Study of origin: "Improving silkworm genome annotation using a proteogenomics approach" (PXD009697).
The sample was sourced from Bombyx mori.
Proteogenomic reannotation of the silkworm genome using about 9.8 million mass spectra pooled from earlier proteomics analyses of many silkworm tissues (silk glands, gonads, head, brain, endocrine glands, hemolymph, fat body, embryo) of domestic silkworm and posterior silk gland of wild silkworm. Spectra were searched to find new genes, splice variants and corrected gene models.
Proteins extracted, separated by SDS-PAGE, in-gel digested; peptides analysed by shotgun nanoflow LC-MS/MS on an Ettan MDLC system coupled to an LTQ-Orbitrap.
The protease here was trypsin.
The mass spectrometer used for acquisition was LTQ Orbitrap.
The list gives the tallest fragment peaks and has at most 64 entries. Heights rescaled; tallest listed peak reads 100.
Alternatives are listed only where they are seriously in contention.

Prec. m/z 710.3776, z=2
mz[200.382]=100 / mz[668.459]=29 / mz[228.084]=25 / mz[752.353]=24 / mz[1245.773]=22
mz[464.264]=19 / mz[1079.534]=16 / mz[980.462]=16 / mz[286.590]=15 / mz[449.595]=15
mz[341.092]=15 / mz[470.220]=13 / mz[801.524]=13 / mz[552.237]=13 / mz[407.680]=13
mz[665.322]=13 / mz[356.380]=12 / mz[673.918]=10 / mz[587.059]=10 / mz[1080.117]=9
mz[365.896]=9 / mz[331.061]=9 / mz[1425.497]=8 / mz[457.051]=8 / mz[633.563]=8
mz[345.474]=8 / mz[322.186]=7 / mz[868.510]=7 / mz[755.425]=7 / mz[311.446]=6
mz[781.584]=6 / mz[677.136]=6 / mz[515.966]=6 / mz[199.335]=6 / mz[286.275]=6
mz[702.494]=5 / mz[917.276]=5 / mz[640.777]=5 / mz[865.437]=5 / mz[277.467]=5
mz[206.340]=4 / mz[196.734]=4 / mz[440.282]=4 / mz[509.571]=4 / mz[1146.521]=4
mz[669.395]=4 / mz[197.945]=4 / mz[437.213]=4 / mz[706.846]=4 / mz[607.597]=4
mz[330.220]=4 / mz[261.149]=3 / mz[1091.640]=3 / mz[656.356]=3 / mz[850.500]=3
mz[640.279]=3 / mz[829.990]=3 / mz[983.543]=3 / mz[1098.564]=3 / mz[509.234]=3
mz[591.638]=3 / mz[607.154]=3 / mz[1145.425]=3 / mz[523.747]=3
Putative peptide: GVAIVDLSLDDFR
Probability: 99%
Modifications: none
Calculated monoisotopic mass: 1418.7405 Da
Intensity explained: 20%
Bond coverage: 8 of 12
Order not fixed by the main ion series: G1-I4, F12-R13
Assigned peaks: {"322.19": "y_2", "437.21": "y_3", "440.28": "b_5", "552.24": "y_4", "665.32": "y_5", "752.35": "y_6", "755.43": "b_8", "850.50": "b_9-H2O", "865.44": "y_7", "868.51": "b_9", "980.46": "y_8", "983.54": "b_10", "1079.53": "y_9", "1098.56": "b_11"}